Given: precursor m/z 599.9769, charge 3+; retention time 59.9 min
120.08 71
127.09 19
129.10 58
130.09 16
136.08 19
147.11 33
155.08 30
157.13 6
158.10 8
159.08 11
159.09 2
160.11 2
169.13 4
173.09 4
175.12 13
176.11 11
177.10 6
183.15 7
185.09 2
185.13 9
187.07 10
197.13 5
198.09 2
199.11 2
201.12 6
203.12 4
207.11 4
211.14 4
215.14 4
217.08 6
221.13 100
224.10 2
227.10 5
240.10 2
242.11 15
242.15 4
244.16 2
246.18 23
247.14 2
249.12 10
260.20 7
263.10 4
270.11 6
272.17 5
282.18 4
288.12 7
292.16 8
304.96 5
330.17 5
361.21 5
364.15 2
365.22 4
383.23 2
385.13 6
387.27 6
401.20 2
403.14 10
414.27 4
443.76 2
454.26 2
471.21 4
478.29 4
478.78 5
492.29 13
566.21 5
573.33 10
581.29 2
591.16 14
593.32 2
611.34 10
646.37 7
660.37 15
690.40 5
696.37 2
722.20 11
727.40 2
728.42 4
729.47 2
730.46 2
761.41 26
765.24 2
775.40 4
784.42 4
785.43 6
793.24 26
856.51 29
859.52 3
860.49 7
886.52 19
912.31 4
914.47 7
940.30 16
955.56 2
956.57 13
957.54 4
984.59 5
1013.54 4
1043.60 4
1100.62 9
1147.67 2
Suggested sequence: TFN[Deamidated]ATDYKPIATIDVK, 98%
Modified residues: deamidation on N3
Precursor error: -6.0 ppm
Cleavages seen: 9 of 15
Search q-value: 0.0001
Protein match: DDB1- and CUL4-associated factor 1 (Dcaf1, Q80TR8)
Protein's organism: Mus musculus
Neutral mass: 1796.909 Da
Order not fixed by the main ion series: T1-F2, A4-D6, P9-I10, A11-I13
Marked peaks:
- y_1, 147.11
- y_2, 246.18
- y_3, 361.21
- y_6, 646.37
- y_8, 856.51
- y_9, 984.59
- y_10, 1147.67
- y_14++, 775.40
- b_2, 249.12
- b_3, 364.15
- y_1-H2O, 129.10
- y_1-NH3, 130.09
- a_2, 221.13
- N[Deamidated]AT-H2O internal, 270.11
- PIA internal, 282.18
- N[Deamidated]AT internal, 288.12
- TID internal, 330.17
- PIAT internal, 383.23
- ATID internal, 401.20
- N[Deamidated]ATD internal, 403.14
- PIATID internal, 611.34
- F immonium, 120.08
- Y immonium, 136.08

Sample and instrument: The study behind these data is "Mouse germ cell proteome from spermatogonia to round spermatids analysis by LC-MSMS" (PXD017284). This one is from Mus musculus. Proteins were proteolysed with trypsin. The measurements used Q Exactive HF as the mass spectrometer and HCD for fragmentation.